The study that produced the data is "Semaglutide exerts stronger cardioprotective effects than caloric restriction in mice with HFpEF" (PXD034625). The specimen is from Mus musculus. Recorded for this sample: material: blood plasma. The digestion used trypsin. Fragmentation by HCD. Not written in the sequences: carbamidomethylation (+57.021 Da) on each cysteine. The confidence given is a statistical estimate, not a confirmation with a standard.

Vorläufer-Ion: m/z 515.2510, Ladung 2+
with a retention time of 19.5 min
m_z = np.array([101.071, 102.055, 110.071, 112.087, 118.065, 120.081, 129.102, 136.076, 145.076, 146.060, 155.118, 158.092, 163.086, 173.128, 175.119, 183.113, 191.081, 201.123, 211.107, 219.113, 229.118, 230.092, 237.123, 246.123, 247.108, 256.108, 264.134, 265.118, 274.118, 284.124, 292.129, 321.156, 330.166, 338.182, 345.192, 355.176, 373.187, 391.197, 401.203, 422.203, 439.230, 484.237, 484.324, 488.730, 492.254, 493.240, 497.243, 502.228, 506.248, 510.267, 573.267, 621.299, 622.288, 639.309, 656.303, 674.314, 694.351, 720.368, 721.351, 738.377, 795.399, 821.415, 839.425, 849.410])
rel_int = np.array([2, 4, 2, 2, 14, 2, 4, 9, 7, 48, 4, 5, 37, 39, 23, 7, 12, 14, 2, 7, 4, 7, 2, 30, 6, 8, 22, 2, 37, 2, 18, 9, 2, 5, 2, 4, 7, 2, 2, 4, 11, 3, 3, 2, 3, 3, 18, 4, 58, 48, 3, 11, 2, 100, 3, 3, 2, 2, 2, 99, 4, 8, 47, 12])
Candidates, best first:
1) W[Trp->Kynurenin]TVEATYR, high, 90%
PTMs: oxidation to kynurenine on W1; Chemical formula: C46H68N12O15; Calculated monoisotopic mass: 1028.4927 Da; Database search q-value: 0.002; Source protein: Coagulation factor XII (F12, Q80YC5); Precursor neutral mass: 1028.487 Da; Stretches of unproven order: none
Interpreted peaks: 175.119 is y_1, 338.182 is y_2, 439.230 is y_3, 510.267 is y_4, 639.309 is y_5, 738.377 is y_6, 839.425 is y_7, 292.129 is b_2, 391.197 is b_3, 158.092 is y_1-NH3, 321.156 is y_2-NH3, 422.203 is y_3-NH3, 492.254 is y_4-H2O, 493.240 is y_4-NH3, 621.299 is y_5-H2O, 622.288 is y_5-NH3, 720.368 is y_6-H2O, 721.351 is y_6-NH3, 821.415 is y_7-H2O, 274.118 is b_2-H2O, 373.187 is b_3-H2O, 502.228 is b_4-H2O, 573.267 is b_5-H2O, 674.314 is b_6-H2O, 163.086 is a_1, 264.134 is a_2, 506.248 is parent-H2O++, 173.128 is internal TV-CO, 183.113 is internal TV-H2O, 201.123 is internal TV, 211.107 is internal VE-H2O, 229.118 is internal VE, 237.123 is internal TY-CO, 247.108 is internal TY-H2O, 265.118 is internal TY, 330.166 is internal TVE, 401.203 is internal TVEA, 102.055 is imm E, 112.087 is imm R-NH3, 136.076 is imm Y